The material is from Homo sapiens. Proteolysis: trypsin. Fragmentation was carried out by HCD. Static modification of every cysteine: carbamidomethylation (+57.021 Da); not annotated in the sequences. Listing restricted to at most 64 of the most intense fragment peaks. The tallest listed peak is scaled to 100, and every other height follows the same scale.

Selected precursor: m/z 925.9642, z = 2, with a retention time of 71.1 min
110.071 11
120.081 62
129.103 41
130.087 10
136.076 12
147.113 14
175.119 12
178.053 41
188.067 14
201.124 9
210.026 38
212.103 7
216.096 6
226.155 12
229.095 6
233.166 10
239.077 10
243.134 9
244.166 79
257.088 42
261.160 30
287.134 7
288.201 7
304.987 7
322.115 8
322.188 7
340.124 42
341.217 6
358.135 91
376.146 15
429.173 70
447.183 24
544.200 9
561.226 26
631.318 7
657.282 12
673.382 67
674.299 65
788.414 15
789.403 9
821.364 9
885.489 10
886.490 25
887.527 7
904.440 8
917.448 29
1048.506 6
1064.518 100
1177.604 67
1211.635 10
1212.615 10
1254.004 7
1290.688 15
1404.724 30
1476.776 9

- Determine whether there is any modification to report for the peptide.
  Yes; carbamylation on the N-terminus.

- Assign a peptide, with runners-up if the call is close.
  [Carbamyl]-GSSTANLIFEDCRIPK
Certainty: high
Lower-ranked matches: none

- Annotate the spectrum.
  120.08 → imm(F)
129.10 → y1-H2O
130.09 → y1-NH3
147.11 → y1
188.07 → b2
226.16 → y2-H2O
233.17 → int(IF-CO)
244.17 → y2
257.09 → b3-H2O
261.16 → int(IF)
287.13 → int(TAN)
341.22 → int(NLI)
358.14 → b4-H2O
376.15 → b4
429.17 → b5-H2O
447.18 → b5
544.20 → b6-NH3
561.23 → b6
657.28 → b7-NH3
673.38 → y5
788.41 → y6
917.45 → y7
1064.52 → y8
1177.60 → y9
1290.69 → y10
1404.72 → y11

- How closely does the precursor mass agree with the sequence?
  Theoretical m/z 925.9569; mass error +7.9 ppm.

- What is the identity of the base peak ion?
  Assignment for m/z 1064.518: y8, i.e. the last 8 residues (FEDCRIPK), charge 1+.

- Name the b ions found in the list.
  b2, b4, b5 and b6.

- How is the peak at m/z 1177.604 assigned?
  Assignment for m/z 1177.604: y9, i.e. the last 9 residues (IFEDCRIPK), charge 1+.